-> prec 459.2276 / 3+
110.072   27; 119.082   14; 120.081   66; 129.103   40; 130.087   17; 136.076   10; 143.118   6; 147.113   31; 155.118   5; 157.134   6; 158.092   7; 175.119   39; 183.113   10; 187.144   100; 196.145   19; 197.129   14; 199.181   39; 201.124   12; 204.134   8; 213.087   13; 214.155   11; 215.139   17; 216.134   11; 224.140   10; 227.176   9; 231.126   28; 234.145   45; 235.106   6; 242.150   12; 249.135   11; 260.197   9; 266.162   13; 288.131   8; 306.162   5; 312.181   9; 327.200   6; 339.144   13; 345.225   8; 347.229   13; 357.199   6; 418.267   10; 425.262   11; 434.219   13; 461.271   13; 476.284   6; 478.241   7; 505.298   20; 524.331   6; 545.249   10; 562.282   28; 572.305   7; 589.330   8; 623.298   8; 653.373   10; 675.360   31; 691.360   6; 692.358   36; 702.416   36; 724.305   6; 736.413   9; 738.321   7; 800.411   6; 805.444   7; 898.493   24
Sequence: KHPDMDFSAISK
Reliability: 99%
Other possibilities: none found
Precursor error: +0.6 ppm; Bonds covered: 8 of 11; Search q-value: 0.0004; Measured neutral mass: 1374.661 Da; Residues whose order the peaks leave open: K1-H2, P3-D4, M5-D6
Annotation:
* 120.081 = immonium F
* 234.145 = y2
* 129.103 = y1-H2O
* 147.113 = y1
* 110.072 = immonium H
* 505.298 = y5
* 130.087 = y1-NH3
* 266.162 = b2
* 347.229 = y3
* 201.124 = y4-NH3 2+
* 249.135 = b2-NH3
* 216.134 = y2-H2O
* 418.267 = y4
* 478.241 = b4
* 724.305 = b6

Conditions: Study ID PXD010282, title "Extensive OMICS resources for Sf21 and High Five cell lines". The study covers Spodoptera frugiperda and Trichoplusia ni. Experimental condition: strain: Sf21; material: cells; extract: tryptic peptides, high pH reversed-phase prefractionated; method: MaxQuant Andromeda peak list, HCD FTMS. Digestion protease: trypsin. Charge deconvolution was applied to those fragments whose charge was readable.